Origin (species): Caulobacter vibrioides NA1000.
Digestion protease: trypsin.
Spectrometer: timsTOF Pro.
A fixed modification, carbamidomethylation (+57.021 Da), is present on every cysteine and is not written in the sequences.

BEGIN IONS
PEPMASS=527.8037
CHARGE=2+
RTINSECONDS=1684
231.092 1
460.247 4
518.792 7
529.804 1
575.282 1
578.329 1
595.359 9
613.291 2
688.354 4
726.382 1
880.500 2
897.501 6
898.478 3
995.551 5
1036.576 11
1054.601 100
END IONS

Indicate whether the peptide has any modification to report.
No, none.

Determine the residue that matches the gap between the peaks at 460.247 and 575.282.
For a gap of 115.035, the match is aspartate (D), with residue mass 115.027.

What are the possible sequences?
1. RPILDLGDR, probability 99%

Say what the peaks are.
460.247: y4
518.792: precursor-18^2
575.282: y5
578.329: b5-17
595.359: b5
688.354: y6
880.500: b8
1054.601: precursor

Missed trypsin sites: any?
Missed cleavages: none.